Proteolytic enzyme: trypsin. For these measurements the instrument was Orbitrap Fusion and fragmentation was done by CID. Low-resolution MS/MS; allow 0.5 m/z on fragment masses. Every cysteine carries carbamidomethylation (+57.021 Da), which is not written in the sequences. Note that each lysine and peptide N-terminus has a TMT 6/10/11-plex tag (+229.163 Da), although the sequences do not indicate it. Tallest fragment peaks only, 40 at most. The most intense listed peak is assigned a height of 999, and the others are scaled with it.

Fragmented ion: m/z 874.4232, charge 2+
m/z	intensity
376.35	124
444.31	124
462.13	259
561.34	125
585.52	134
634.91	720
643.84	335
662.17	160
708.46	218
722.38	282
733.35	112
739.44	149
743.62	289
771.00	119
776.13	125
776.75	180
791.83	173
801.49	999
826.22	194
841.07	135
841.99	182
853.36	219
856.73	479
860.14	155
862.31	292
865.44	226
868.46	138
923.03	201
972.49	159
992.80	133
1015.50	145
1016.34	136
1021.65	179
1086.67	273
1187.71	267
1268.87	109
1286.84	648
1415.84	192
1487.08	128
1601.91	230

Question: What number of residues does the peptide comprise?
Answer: Peptide length = 14 residues.

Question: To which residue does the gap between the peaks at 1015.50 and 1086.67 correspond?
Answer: Spacing 71.17 -> alanine (A), residue mass 71.04.

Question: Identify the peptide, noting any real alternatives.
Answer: GFAYAEFATVEDAQ (confident, 98%)

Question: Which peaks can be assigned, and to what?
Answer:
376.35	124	n/a
444.31	124	y4-H2O
462.13	259	n/a
561.34	125	y5
585.52	134	n/a
634.91	720	n/a
643.84	335	n/a
662.17	160	n/a
708.46	218	n/a
722.38	282	n/a
733.35	112	y7
739.44	149	b5
743.62	289	n/a
771.00	119	n/a
776.13	125	n/a
776.75	180	n/a
791.83	173	n/a
801.49	999	n/a
826.22	194	n/a
841.07	135	n/a
841.99	182	n/a
853.36	219	n/a
856.73	479	n/a
860.14	155	n/a
862.31	292	n/a
865.44	226	p-H2O++
868.46	138	b6
923.03	201	n/a
972.49	159	n/a
992.80	133	n/a
1015.50	145	b7
1016.34	136	n/a
1021.65	179	n/a
1086.67	273	b8
1187.71	267	b9
1268.87	109	n/a
1286.84	648	b10
1415.84	192	b11
1487.08	128	n/a
1601.91	230	b13